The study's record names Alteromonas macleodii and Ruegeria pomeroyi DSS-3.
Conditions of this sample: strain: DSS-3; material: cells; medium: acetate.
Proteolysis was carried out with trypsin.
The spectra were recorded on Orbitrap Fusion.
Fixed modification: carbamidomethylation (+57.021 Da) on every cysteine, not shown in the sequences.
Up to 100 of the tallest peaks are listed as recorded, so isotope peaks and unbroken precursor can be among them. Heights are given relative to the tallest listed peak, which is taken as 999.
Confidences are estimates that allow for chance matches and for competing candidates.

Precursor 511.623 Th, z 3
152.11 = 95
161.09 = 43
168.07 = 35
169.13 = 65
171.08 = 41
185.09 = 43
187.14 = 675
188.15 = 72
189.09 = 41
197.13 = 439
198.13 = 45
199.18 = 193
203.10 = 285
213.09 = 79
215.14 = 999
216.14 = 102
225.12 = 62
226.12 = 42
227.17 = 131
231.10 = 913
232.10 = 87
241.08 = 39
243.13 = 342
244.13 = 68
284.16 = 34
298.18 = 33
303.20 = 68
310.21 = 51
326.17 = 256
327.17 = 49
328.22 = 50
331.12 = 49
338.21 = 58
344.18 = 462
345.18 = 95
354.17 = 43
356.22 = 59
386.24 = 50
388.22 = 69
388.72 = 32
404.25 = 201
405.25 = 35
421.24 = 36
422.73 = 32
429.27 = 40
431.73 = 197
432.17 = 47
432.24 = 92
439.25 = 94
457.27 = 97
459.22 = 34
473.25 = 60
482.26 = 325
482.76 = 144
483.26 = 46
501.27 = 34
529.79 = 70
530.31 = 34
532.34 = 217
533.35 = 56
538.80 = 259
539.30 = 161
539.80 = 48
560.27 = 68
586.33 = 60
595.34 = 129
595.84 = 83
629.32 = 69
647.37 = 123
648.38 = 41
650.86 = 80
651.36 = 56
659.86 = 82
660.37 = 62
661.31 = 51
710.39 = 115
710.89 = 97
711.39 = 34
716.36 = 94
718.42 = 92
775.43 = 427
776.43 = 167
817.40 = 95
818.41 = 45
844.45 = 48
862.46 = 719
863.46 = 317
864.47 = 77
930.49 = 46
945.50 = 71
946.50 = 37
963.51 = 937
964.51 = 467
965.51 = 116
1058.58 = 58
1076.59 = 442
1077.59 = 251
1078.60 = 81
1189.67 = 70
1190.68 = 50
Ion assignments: 303.20 -> y_3; 152.11 -> y_3++; 404.25 -> y_4; 532.34 -> y_5; 647.37 -> y_6; 775.43 -> y_8; 388.22 -> y_8++; 862.46 -> y_9; 431.73 -> y_9++; 963.51 -> y_10; 482.26 -> y_10++; 1076.59 -> y_11; 538.80 -> y_11++; 1189.67 -> y_12; 595.34 -> y_12++; 659.86 -> y_13++; 710.39 -> y_14++; 215.14 -> b_2; 344.18 -> b_3; 457.27 -> b_4; 386.24 -> y_4-H2O; 844.45 -> y_9-H2O; 422.73 -> y_9-H2O++; 945.50 -> y_10-H2O; 473.25 -> y_10-H2O++; 1058.58 -> y_11-H2O; 529.79 -> y_11-H2O++; 586.33 -> y_12-H2O++; 650.86 -> y_13-H2O++; 197.13 -> b_2-H2O; 326.17 -> b_3-H2O; 439.25 -> b_4-H2O; 187.14 -> a_2; 429.27 -> a_4; 161.09 -> int TS-CO; 171.08 -> int TS-H2O; 189.09 -> int TS; 199.18 -> int IL-CO; 203.10 -> int TE-CO; 213.09 -> int TE-H2O; 225.12 -> int EI-H2O; 227.17 -> int IL; 231.10 -> int TE; 243.13 -> int EI; 310.21 -> int ILT-H2O; 328.22 -> int ILT; 331.12 -> int SGAD; 338.21 -> int EIL-H2O; 356.22 -> int EIL; 188.15 -> a_2 iso1; 198.13 -> b_2-H2O iso1; 216.14 -> b_2 iso1; 232.10 -> int TE iso1; 327.17 -> b_3-H2O iso1; 345.18 -> b_3 iso1; 388.72 -> y_8++ iso1; 405.25 -> y_4 iso1; 432.24 -> y_9++ iso1; 482.76 -> y_10++ iso1; 483.26 -> y_10++ iso2; 533.35 -> y_5 iso1; 539.30 -> y_11++ iso1; 539.80 -> y_11++ iso2; 595.84 -> y_12++ iso1; 648.38 -> y_6 iso1; 651.36 -> y_13-H2O++ iso1; 660.37 -> y_13++ iso1; 710.89 -> y_14++ iso1; 711.39 -> y_14++ iso2; 776.43 -> y_8 iso1; 863.46 -> y_9 iso1; 864.47 -> y_9 iso2; 946.50 -> y_10-H2O iso1; 964.51 -> y_10 iso1; 965.51 -> y_10 iso2; 1077.59 -> y_11 iso1; 1078.60 -> y_11 iso2; 1190.68 -> y_12 iso1
Call: ITEILTSGADKTGVK
Posterior probability: 0.99
Mods: none
Explained intensity: 92%
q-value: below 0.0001
From protein: Large ribosomal subunit protein bL21 (rplU, Q5LRY0)
Taxon: Ruegeria pomeroyi
Stretches of unproven order: G8-A9, G13-K15